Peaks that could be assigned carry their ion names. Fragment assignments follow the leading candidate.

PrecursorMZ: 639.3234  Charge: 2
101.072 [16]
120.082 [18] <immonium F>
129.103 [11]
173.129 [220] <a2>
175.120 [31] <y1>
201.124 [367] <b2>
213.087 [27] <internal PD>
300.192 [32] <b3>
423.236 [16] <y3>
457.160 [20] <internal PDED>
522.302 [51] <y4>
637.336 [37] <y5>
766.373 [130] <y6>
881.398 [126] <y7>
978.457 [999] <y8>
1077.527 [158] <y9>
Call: TVVPDEDVTFR
Match probability: 0.99
Mods: none; Formula: C56H88N14O20; Calculated mass: 1276.6299 Da; Intensity explained: 99%; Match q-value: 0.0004; Source protein: Beta-alanine-activating enzyme (AASDH, Q4L235); Protein positions: 629-639; Taxon: Homo sapiens; Residues the ladder does not order: T1-V2, T9-F10

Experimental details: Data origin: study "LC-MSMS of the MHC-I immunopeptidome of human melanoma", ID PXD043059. In terms of species, the sample is from Homo sapiens. Sample details: extract: MHC class I immunoprecipitated peptides. Note that the peptides were measured with no protease digestion. The instrument used was orbitrap.